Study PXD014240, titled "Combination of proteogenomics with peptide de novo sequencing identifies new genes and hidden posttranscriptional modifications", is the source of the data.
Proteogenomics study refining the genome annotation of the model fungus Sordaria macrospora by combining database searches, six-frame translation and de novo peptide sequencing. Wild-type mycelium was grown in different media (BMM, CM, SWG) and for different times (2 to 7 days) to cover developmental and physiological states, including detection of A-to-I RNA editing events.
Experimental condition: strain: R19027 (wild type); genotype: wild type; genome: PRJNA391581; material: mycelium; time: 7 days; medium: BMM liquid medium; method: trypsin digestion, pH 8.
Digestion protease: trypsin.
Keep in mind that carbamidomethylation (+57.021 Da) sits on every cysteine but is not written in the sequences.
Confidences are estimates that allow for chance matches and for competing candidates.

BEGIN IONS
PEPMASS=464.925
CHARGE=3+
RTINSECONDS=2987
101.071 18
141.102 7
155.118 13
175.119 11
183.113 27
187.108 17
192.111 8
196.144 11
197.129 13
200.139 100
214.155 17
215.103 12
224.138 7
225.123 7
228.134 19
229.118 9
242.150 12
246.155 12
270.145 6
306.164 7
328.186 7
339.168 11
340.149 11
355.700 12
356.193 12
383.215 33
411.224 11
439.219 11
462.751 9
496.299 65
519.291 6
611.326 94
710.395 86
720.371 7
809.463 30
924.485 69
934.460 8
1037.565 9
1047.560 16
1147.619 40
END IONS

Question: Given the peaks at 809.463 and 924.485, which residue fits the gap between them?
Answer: The spacing of 115.022 matches aspartate (D), whose residue mass is 115.027.

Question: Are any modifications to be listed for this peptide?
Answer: No modification to report.

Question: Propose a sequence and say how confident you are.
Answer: NLQLDVVDIHAR [firm, 99%]

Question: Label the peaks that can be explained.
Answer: y1+ = 175.12; y2+ = 246.16; y3+ = 383.22; y3++ = 192.11; y4+ = 496.30; y5+ = 611.33; y5++ = 306.16; y6+ = 710.40; y6++ = 355.70; y7+ = 809.46; y8+ = 924.49; y8++ = 462.75; y9+ = 1037.57; y9++ = 519.29; b2+ = 228.13; b3+ = 356.19; b10+ = 1147.62; b3-NH3+ = 339.17; a2+ = 200.14; int. DV-CO = 187.11; int. LQ-CO = 214.16; int. DV = 215.10; int. LD = 229.12; int. LQ = 242.15; int. LDV = 328.19; immonium Q = 101.07

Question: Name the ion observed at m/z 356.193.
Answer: You are looking at b3+ at m/z 356.193, which corresponds to the first 3 residues (NLQ), charge 1+.

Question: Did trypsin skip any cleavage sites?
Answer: None present.

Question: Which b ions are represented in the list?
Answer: b2, b3 and b10.